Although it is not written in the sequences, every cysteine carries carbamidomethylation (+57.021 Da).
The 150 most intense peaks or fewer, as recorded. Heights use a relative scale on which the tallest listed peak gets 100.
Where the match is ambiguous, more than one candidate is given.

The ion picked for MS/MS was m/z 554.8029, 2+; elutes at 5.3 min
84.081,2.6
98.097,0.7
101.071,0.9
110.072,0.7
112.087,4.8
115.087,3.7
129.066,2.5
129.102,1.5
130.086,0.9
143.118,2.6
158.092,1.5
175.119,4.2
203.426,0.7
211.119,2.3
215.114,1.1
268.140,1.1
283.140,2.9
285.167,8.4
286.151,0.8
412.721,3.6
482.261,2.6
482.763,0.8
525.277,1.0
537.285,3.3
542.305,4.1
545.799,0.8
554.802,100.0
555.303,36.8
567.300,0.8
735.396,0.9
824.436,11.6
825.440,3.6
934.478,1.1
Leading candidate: GARPGQPAAAGR
Assignment confidence: 0.90
Mods: none
Molecular formula: C45H77N19O14
Theoretical neutral mass: 1107.5897 Da
Error: +1.4 ppm
Matched intensity: 91%
From protein: General secretion pathway protein D (gspD, Q1D9E0)
Taxon: Myxococcus xanthus
Precursor neutral mass: 1107.591 Da
Peak labels: y1 (175.12) | y6 (542.31) | y9 (824.44) | y9++ (412.72) | b2 (129.07) | b3 (285.17) | b6 (567.30) | b8 (735.40) | b11 (934.48) | y1-NH3 (158.09) | y2-NH3 (215.11) | y3-NH3 (286.15) | y6-NH3 (525.28) | y10-NH3++ (482.26) | b3-NH3 (268.14) | a2 (101.07) | p-H2O++ (545.80) | p++ (554.80) | PGQ internal (283.14) | imm R-NH3 (112.09) | y10-NH3++ M+1 (482.76) | p++ M+1 (555.30) | y9 M+1 (825.44)

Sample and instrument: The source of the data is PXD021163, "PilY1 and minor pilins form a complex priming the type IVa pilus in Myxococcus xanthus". The sample analysed here came from Myxococcus xanthus DK 1622. Sample conditions: strain: DK1622 derivative. Digested with trypsin. The experiment used Q Exactive as its mass spectrometer.